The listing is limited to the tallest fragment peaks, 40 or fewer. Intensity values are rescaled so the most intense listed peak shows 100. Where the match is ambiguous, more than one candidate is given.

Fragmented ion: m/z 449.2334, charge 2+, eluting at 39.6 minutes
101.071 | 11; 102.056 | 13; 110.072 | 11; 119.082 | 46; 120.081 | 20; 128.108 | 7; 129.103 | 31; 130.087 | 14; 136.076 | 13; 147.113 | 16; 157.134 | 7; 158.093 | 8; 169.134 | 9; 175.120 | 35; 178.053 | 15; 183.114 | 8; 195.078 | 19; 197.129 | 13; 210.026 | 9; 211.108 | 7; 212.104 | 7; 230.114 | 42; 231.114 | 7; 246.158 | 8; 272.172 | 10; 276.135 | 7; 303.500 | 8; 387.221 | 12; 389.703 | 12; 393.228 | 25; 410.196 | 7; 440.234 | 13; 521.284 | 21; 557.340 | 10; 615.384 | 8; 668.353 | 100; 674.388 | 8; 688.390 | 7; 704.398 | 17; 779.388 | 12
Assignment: TQFQFAR (confidence 99%)
Modified residues: none | Formula: C41H60N12O11 | Theoretical neutral mass: 896.4505 Da | Explained intensity: 47% | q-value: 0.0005 | Residues whose order the peaks leave open: T1-Q2
Identified fragments: imm(Q) (101.071), imm(F) (120.081), y1-NH3 (158.093), y1 (175.120), b2-H2O (212.104), b2 (230.114), y2 (246.158), internal QF (276.135), y3 (393.228), parent-H2O++ (440.234), y4 (521.284), y5 (668.353), y6-NH3 (779.388)

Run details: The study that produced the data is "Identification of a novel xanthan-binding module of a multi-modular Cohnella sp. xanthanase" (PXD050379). The sample was sourced from Cohnella sp. Experimental condition: strain: 56 VKM B-36720; genome: JAZDQE000000000; material: culture supernatant (secretome); extract: in-gel tryptic digest. The digest was prepared with trypsin. Fragment spectra were generated by HCD and measured on Q Exactive HF.